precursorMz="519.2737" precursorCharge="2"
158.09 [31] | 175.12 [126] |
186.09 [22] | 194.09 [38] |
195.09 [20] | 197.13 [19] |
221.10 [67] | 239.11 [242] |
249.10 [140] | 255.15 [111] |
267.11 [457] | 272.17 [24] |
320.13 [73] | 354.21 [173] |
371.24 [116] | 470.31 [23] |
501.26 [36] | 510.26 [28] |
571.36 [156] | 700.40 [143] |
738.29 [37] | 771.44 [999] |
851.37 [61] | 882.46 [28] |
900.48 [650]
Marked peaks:
m/z 175.12: y1+ +R
m/z 371.24: y3+ +PV
m/z 470.31: y4+ +V
m/z 571.36: y5+ +T
m/z 700.40: y6+ +E
m/z 771.44: y7+ +A
m/z 900.48: y8+ +E
m/z 267.11: b2+ +HE
m/z 158.09: y1-NH3+
m/z 354.21: y3-NH3+
m/z 882.46: y8-H2O+
m/z 249.10: b2-H2O+
m/z 320.13: b3-H2O+
m/z 239.11: a2+
m/z 510.26: parent-H2O++
ID: HEAETVPVR
Assignment confidence: very strong
Modified residues: none
Calculated monoisotopic mass: 1036.5302 Da
Mass error: +2.6 ppm
Explained intensity: 89%
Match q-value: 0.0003
Source protein: APS4 (APS4, B2CT70)
Taxon: Arabidopsis thaliana
Precursor neutral mass: 1036.533 Da
Order not shown by the fragments: P7-V8

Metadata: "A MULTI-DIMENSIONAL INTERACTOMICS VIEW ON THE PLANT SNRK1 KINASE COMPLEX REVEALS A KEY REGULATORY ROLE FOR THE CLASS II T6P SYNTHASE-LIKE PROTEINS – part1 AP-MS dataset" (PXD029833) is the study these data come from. This one is from Arabidopsis thaliana. Digestion of the proteins employed trypsin.